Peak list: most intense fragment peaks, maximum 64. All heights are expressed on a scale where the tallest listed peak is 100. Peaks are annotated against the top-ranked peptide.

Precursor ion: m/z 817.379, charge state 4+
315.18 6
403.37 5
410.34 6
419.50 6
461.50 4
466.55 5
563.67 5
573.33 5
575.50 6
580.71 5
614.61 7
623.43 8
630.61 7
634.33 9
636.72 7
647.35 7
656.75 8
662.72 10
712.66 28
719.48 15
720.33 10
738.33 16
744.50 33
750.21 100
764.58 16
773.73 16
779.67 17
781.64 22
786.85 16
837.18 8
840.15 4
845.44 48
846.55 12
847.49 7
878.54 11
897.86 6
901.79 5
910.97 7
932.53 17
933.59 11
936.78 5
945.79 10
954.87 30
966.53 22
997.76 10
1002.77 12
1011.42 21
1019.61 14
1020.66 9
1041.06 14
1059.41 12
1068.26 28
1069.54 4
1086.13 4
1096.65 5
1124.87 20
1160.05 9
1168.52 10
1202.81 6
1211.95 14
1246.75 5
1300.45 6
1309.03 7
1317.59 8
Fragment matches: 634.33 = y5, 712.66 = b20^3, 744.50 = y21^3, 750.21 = b21^3, 845.44 = y7, 846.55 = y7 isotope, 932.53 = y8, 933.59 = y8 isotope, 945.79 = b18-H2O^2, 954.87 = b18^2, 1011.42 = b19^2, 1019.61 = y9, 1020.66 = y9 isotope, 1068.26 = b20^2, 1124.87 = b21^2, 1168.52 = b22^2, 1202.81 = b23-H2O^2, 1211.95 = b23^2, 1246.75 = y11, 1317.59 = b25^2
Top candidate: EQAQIHNTDGPKN(+0.98)GNTNSLNLSSPNPM(+15.99)ENK [0.35] or EQ(+0.98)AQIHNTDGPKNGNTNSLNLSSPNPM(+15.99)ENK [0.15] or EQAQ(+0.98)IHNTDGPKNGNTNSLNLSSPNPM(+15.99)ENK [0.10] or EQAQIHN(+0.98)TDGPKNGNTNSLNLSSPNPM(+15.99)ENK [0.10]
The fragments leave the site open.

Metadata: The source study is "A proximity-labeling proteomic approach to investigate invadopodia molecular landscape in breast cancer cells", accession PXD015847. Sample: Homo sapiens. Conditions of this sample: strain: MDA-MB-231; material: cells; extract: avidin pulldown of biotinylated proteins. Peptides were generated by digestion with trypsin. For these measurements the instrument was LTQ Orbitrap Velos. Fragment masses are of low resolution, good to about 0.5 m/z.